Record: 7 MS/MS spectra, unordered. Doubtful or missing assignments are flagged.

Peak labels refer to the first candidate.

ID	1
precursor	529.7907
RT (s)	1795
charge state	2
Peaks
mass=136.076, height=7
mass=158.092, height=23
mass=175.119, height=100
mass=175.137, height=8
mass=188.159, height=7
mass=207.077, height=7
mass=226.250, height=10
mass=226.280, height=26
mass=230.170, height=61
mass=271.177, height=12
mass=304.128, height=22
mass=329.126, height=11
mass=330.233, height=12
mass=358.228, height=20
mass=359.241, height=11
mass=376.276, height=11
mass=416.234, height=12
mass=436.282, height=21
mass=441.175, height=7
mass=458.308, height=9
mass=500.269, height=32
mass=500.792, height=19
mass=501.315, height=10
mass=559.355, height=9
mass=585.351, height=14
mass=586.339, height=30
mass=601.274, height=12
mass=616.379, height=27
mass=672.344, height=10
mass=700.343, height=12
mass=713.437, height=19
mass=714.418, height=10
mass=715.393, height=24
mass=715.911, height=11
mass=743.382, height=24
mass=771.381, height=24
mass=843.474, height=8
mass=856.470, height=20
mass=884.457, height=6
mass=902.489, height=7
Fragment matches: none
Putative peptide: no reliable match
Observed mass: 1057.567 Da

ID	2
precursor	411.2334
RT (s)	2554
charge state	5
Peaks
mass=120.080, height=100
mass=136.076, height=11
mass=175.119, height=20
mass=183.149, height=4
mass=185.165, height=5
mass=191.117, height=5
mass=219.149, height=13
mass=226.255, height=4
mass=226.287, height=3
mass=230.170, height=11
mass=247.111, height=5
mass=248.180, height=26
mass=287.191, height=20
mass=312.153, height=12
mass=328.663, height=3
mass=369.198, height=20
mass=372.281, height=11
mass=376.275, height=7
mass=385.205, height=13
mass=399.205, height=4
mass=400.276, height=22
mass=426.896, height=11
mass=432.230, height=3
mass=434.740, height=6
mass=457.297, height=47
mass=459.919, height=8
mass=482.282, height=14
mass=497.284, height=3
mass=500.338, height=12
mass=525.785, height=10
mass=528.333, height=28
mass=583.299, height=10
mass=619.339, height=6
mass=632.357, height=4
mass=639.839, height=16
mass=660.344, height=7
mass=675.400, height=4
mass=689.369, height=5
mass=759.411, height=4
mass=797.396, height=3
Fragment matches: none
Putative peptide: no reliable match
Observed mass: 2051.131 Da

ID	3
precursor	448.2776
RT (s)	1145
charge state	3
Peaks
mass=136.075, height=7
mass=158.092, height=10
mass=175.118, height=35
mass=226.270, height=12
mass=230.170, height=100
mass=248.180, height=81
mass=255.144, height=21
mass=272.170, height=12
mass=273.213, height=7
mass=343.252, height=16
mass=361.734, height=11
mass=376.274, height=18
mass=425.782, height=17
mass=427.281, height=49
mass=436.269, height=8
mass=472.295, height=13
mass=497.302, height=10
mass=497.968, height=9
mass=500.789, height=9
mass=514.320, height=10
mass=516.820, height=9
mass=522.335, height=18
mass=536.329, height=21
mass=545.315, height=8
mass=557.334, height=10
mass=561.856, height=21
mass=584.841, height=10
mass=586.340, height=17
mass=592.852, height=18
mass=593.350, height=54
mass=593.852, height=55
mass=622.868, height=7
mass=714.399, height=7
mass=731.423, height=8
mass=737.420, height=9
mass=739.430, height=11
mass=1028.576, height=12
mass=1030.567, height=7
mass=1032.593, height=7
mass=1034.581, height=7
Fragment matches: {"y1": 175.118, "y2": 272.170, "y5^2": 436.269, "y6^2": 500.789, "b1": 343.252, "b2": 472.295, "b3": 586.340, "b4": 714.399, "b5^2": 536.329, "y1-NH3": 158.092, "y2-NH3": 255.144, "tag ion": 230.170}
Putative peptide: (+229.16)-LENQK(+229.16)PR 0.95
Explained intensity: 35%
Protein match: Uncharacterized protein ZSWIM9 (ZSWIM9, Q86XI8)
Protein positions: 528-534
Observed mass: 1341.811 Da

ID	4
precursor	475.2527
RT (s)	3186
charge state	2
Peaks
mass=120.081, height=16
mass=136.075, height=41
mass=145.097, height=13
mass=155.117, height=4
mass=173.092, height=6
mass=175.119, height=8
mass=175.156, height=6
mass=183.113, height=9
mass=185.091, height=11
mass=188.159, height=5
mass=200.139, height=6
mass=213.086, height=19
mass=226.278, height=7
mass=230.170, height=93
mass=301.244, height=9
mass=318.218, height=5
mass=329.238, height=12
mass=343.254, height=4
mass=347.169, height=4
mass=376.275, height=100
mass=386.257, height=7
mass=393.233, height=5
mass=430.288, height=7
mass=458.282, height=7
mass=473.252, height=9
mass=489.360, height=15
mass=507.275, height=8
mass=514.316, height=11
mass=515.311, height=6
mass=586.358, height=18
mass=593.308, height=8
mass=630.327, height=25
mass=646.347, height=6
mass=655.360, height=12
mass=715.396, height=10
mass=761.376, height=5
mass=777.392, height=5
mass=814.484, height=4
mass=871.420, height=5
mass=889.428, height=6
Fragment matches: none
Putative peptide: no reliable match
Observed mass: 948.491 Da

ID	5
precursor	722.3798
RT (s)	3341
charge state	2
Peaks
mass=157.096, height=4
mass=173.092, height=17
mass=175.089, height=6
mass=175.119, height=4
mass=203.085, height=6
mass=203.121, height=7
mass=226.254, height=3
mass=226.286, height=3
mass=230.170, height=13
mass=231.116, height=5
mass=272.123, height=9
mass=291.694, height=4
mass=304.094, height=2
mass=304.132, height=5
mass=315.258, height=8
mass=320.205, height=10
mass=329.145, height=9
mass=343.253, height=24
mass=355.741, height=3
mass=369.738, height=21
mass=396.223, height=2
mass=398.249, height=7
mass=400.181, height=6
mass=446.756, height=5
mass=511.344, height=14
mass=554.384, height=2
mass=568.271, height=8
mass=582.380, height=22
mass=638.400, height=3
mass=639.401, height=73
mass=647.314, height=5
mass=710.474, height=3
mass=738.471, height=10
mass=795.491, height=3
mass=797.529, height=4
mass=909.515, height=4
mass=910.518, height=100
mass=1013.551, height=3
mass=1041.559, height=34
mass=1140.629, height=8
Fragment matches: none
Putative peptide: no confident match
Observed mass: 1442.745 Da

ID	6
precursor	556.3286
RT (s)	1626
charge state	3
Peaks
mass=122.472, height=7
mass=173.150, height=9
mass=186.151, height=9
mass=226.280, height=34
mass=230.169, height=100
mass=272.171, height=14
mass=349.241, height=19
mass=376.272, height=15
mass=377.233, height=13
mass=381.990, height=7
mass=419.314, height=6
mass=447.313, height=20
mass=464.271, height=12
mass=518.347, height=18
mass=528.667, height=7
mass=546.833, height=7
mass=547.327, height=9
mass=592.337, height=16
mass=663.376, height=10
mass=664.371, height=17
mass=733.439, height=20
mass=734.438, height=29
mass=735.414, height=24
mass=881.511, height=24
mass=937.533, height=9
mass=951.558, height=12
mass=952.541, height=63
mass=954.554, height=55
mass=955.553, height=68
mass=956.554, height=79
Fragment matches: none
Putative peptide: unidentified
Observed mass: 1665.964 Da

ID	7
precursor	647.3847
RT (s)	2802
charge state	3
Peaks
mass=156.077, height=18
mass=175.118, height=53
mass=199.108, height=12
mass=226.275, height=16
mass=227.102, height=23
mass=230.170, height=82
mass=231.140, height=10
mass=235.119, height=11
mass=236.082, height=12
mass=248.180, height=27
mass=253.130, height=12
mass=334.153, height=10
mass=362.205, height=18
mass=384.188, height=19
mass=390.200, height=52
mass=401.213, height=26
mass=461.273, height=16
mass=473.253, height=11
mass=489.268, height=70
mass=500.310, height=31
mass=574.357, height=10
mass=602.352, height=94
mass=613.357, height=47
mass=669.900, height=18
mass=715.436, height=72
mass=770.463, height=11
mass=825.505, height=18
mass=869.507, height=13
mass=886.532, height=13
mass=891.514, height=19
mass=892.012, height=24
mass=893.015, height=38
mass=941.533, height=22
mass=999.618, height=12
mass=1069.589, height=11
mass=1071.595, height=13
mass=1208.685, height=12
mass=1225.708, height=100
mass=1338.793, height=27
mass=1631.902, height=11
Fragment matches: none
Putative peptide: no confident match
Observed mass: 1939.132 Da

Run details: The sample under study is from Homo sapiens. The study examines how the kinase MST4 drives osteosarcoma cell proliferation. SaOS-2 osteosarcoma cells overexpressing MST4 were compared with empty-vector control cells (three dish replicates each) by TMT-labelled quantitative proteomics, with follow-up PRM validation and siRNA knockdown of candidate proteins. The sample: strain: SaOS-2; material: osteosarcoma cells; tmt mix: MST4 overexpression and empty vector control, three replicates each. Enzyme: trypsin. The instrument in this experiment was Orbitrap Fusion; ions were fragmented by HCD.